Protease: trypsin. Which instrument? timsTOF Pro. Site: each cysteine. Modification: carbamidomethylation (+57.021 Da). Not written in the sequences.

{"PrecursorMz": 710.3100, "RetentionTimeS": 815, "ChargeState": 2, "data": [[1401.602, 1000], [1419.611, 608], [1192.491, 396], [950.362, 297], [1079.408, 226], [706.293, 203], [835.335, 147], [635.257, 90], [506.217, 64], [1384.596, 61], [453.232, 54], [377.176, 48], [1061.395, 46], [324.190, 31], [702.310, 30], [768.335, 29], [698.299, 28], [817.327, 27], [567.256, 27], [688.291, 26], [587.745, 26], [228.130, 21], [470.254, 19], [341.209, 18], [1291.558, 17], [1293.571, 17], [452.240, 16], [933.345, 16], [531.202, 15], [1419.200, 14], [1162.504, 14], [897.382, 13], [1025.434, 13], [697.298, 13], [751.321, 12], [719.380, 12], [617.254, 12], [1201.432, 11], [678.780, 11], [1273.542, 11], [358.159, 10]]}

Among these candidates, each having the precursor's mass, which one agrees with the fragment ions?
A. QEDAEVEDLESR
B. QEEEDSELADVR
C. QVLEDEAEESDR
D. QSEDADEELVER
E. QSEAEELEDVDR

C, sequence QVLEDEAEESDR.

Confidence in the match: almost certain, 99%
Assignments: [(377.176, "y3"), (506.217, "y4"), (635.257, "y5"), (706.293, "y6"), (835.335, "y7"), (950.362, "y8"), (1079.408, "y9"), (1192.491, "y10"), (1291.558, "y11"), (228.130, "b2"), (341.209, "b3"), (470.254, "b4"), (617.254, "y5-18"), (688.291, "y6-18"), (817.327, "y7-18"), (933.345, "y8-17"), (1061.395, "y9-18"), (531.202, "y9-18^2"), (587.745, "y10-18^2"), (1273.542, "y11-18"), (324.190, "b3-17"), (452.240, "b4-18"), (453.232, "b4-17"), (697.298, "b6-17"), (768.335, "b7-17"), (897.382, "b8-17"), (1025.434, "b9-18"), (1419.611, "precursor"), (358.159, "internal LED")]